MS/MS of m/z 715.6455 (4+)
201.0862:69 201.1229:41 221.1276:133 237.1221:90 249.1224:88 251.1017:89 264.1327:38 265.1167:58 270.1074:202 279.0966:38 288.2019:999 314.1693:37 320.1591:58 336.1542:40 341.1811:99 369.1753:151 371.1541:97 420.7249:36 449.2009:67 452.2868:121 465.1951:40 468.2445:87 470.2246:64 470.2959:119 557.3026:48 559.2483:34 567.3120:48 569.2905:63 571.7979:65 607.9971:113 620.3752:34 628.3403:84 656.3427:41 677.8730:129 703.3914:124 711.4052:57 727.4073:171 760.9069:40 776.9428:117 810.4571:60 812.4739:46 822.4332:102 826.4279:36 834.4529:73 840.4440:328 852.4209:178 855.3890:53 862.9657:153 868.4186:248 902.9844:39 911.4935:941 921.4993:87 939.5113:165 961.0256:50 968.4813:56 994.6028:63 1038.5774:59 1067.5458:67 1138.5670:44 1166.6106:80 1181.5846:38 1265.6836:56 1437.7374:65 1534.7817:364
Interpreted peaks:
ion	m/z
a2	201.1229
internal-PGD	270.1074
y2	288.2019
internal-DVV	314.1693
internal-VPGD	369.1753
internal-PASD	371.1541
b8++	420.7249
b4-H2O	452.2868
internal-PGDVV	468.2445
internal-PASDV	470.2246
b4	470.2959
y5	557.3026
internal-PGDVVV	567.3120
internal-PASDVV	569.2905
y11++	571.7979
y18+++	607.9971
b6-H2O	620.3752
y12++	628.3403
y13++	677.8730
y14++	727.4073
y15++	776.9428
y7	812.4739
b8-H2O	822.4332
y16++	834.4529
b8	840.4440
y17++	862.9657
y18-NH3++	902.9844
y18++	911.4935
b9-H2O	921.4993
b9	939.5113
y19++	961.0256
b10	1038.5774
Best hit: EVKIPASDVVPGDVVVLGTGDRVPGDIR
Confidence: almost certain
Mods: none
Elemental formula: C125H211N35O41
Theoretical neutral mass: 2858.5502 Da
Explained intensity: 65%
Bonds covered: 14 of 27
Protein match: Cation-transporting P-type ATPase N-terminal domain-containing protein (PHATRDRAFT_23629, B7GCD8)
Residues: 156-183
Organism: Phaeodactylum tricornutum

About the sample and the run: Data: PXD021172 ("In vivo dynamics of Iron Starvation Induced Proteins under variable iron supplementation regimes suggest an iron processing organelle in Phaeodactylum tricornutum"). Species sampled: Phaeodactylum tricornutum. Sample details: material: cells. Proteins were digested with trypsin. MS used: Q Exactive Plus.